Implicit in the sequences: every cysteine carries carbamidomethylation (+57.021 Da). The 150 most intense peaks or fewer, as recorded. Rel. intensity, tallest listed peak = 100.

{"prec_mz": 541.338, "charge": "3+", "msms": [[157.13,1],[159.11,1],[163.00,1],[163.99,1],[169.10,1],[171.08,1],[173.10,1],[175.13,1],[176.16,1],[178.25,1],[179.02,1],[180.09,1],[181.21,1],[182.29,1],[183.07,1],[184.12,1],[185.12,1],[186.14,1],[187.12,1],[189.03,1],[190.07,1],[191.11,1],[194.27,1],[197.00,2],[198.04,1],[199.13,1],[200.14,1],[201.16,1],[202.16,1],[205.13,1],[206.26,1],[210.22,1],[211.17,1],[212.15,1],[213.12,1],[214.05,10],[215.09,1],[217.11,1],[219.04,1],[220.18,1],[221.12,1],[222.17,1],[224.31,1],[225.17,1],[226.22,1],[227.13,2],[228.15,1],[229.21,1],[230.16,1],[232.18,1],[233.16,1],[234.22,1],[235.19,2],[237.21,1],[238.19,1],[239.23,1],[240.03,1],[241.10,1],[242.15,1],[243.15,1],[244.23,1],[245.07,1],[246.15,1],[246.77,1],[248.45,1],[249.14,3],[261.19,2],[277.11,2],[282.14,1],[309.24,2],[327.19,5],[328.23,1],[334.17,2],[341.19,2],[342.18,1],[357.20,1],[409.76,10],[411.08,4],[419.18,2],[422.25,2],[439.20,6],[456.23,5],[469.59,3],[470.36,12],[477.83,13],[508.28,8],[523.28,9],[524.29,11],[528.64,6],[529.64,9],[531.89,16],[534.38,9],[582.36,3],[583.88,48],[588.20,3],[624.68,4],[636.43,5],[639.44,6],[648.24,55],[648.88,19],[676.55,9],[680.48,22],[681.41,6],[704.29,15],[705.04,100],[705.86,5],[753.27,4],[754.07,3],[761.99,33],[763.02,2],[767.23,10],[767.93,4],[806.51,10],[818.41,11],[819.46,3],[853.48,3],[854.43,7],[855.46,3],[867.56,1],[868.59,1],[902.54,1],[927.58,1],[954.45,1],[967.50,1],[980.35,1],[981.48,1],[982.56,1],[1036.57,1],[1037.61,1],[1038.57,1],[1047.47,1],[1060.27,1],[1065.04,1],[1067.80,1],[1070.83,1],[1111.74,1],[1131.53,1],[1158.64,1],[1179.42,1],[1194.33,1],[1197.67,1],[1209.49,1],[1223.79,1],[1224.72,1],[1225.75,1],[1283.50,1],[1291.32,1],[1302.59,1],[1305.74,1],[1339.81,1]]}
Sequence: VNLEVIK[Label:13C(6)15N(2)]PWITK[Label:13C(6)15N(2)]R[Label:13C(6)15N(4)] [99%]
Modified residues: a heavy SILAC label on K7, a heavy SILAC label on K12 and a heavy SILAC label on R13
Calculated mass: 1620.9926 Da
Intensity explained: 58%
Bonds covered: 8 of 12
Protein match: Serine/arginine repetitive matrix protein 1 (SRRM1, Q8IYB3)
Location: 43-55
Neutral mass: 1620.992 Da
Stretches of unproven order: P8-I10, T11-R13
Peaks accounted for: 214.05 is b2, 327.19 is b3, 409.76 is y6++, 422.25 is y3, 439.20 is b4-NH3, 456.23 is b4, 470.36 is y11+++, 477.83 is y7++, 508.28 is y12+++, 534.38 is y8++, 583.88 is y9++, 639.44 is y10-H2O++, 648.24 is y10++, 705.04 is y11++, 761.99 is y12++, 818.41 is y6, 819.46 is y6 isotope

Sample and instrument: The sample originates from Homo sapiens. The protease used was trypsin. Run on LTQ Orbitrap Velos. Fragment tolerance: 0.5 m/z.